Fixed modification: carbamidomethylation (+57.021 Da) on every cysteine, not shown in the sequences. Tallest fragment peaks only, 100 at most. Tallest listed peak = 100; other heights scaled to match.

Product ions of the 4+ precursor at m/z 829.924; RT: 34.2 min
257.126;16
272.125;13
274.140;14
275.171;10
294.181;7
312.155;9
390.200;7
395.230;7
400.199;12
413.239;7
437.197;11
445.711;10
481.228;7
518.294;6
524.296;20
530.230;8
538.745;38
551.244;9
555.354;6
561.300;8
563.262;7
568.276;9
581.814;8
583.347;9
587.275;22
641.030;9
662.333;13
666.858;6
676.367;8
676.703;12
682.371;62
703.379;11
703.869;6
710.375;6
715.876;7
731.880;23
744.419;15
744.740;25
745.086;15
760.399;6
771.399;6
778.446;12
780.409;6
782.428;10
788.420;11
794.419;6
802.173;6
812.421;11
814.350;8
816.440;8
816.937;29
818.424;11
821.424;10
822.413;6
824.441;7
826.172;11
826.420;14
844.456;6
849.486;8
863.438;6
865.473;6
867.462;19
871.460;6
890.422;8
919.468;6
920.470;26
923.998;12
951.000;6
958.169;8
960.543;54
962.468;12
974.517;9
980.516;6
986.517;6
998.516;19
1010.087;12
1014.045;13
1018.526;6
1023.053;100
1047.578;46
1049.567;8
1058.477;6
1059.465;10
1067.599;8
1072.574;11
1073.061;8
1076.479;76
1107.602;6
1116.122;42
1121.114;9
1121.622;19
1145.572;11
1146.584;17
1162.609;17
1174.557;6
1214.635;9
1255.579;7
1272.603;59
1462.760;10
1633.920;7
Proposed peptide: YVHYVNNADPVPTLTGLGGSVDPTAFLKDAGK - 99%
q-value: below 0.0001 | Species: Myxococcus xanthus | Observed mass: 3315.667 Da
Peak assignments: 275.171 -> y3, 390.200 -> y4, 518.294 -> y5, 778.446 -> y7, 849.486 -> y8, 1047.578 -> y10, 524.296 -> y10^2, 1162.609 -> y11, 581.814 -> y11^2, 703.379 -> y14^2, 1462.760 -> y15, 731.880 -> y15^2, 788.420 -> y16^2, 816.937 -> y17^2, 867.462 -> y18^2, 923.998 -> y19^2, 974.517 -> y20^2, 1023.053 -> y21^2, 682.371 -> y21^3, 1072.574 -> y22^2, 1121.114 -> y23^2, 400.199 -> b3, 563.262 -> b4, 662.333 -> b5, 890.422 -> b7, 445.711 -> b7^2, 481.228 -> b8^2, 1076.479 -> b9, 538.745 -> b9^2, 587.275 -> b10^2, 1272.603 -> b11, 1145.572 -> y11-NH3, 1014.045 -> y21-H2O^2, 437.197 -> b7-NH3^2, 1058.477 -> b9-H2O, 1059.465 -> b9-NH3, 530.230 -> b9-NH3^2, 1255.579 -> b11-NH3, 919.468 -> b17-NH3^2, 294.181 -> internal-PVP, 312.155 -> internal-DPV, 395.230 -> internal-PVPT, 413.239 -> internal-PTLT, 583.347 -> internal-PTLTGL, 1121.622 -> y23^2 M+1

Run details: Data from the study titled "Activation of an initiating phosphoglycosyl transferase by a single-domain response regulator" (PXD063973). Species of origin: Myxococcus xanthus DK 1622. Sample details: strain: DK1622 background; material: cells. The peptides come from proteins digested with trypsin. Measured on Orbitrap Exploris 480 (HCD).